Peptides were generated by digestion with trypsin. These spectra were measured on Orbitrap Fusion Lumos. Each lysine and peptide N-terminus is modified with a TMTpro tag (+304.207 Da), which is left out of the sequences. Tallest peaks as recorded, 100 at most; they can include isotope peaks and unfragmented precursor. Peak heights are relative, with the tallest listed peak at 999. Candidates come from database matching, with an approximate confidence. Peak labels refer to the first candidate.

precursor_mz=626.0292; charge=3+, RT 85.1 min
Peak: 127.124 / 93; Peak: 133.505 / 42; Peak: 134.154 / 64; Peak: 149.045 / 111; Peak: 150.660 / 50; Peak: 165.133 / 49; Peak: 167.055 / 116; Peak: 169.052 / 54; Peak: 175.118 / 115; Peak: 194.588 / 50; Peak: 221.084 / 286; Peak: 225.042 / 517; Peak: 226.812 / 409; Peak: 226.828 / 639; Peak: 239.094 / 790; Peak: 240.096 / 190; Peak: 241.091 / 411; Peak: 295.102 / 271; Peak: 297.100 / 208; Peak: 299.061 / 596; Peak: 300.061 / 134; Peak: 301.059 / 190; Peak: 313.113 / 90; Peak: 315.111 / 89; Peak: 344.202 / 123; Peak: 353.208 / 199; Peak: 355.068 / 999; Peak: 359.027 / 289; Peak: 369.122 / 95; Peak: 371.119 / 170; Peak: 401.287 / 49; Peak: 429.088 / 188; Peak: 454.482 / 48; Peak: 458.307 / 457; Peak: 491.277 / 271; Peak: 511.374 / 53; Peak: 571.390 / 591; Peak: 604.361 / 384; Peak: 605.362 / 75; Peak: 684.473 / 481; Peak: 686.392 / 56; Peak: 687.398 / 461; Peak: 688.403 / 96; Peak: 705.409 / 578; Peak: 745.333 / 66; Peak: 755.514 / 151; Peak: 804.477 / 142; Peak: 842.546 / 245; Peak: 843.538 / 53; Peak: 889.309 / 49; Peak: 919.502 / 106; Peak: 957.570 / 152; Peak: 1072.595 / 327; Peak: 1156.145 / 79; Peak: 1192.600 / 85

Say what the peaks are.
m/z 175.118: y1
m/z 401.287: y3
m/z 458.307: y4
m/z 571.390: y5
m/z 684.473: y6
m/z 755.514: y7
m/z 842.546: y8
m/z 957.570: y9
m/z 1072.595: y10
m/z 491.277: b2
m/z 604.361: b3
m/z 705.409: b4
m/z 804.477: b5
m/z 919.502: b6
m/z 1192.600: b9
m/z 687.398: b4-H2O
m/z 127.124: reporter
m/z 134.154: reporter
m/z 605.362: b3 13C
m/z 688.403: b4-H2O 13C

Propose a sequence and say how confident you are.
{"GELTVDDSAIIGIIR": "99%"}

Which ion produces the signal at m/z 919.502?
The ion b6 gives the peak at m/z 919.502; it corresponds to the first 6 residues (GELTVD), charge 1+.

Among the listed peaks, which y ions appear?
y1, y3, y4, y5, y6, y7, y8, y9 and y10.